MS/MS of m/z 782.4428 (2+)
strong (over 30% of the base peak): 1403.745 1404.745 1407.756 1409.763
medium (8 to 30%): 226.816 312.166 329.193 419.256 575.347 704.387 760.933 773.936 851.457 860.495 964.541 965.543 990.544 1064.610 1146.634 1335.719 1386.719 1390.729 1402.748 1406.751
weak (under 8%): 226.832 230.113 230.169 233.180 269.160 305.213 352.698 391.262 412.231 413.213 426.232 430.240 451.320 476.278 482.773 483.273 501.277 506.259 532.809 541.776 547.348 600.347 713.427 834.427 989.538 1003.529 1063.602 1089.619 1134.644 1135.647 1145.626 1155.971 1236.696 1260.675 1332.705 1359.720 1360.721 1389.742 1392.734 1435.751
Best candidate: [TMTpro]-NGVEFIVATPGR [99%]
Mods: a TMTpro tag on the N-terminus; Formula: C64[13C]7H115N17[15N]2O20; Calculated monoisotopic mass: 1562.8741 Da; Source protein: ATP-dependent RNA helicase (rhlB, Q6MHS8); Protein positions: 141-152; Protein's organism: Bdellovibrio bacteriovorus
Fragment matches: 305.21 -> cleaved tag | 312.17 -> y3-NH3 | 329.19 -> y3 | 391.26 -> a1 | 412.23 -> y4-H2O | 413.21 -> y4-NH3 | 419.26 -> b1 | 430.24 -> y4 | 476.28 -> b2 | 501.28 -> y5 | 547.35 -> a3 | 575.35 -> b3 | 600.35 -> y6 | 704.39 -> b4 | 713.43 -> y7 | 773.94 -> p-NH3^2+ | 834.43 -> b5-NH3 | 851.46 -> b5 | 860.50 -> y8 | 964.54 -> b6 | 989.54 -> y9 | 1063.60 -> b7 | 1134.64 -> b8 | 1145.63 -> y11

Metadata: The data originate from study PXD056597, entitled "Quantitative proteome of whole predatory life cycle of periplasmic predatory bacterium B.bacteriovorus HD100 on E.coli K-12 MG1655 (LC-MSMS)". The material is from Bdellovibrio bacteriovorus HD100. Conditions of this sample: strain: HD100 and K-12 MG1655; material: cell pellet; genotype: wild type; medium: Ca/HEPES buffer. The proteins were cleaved with trypsin. The experiment used Orbitrap Fusion Lumos as its mass spectrometer.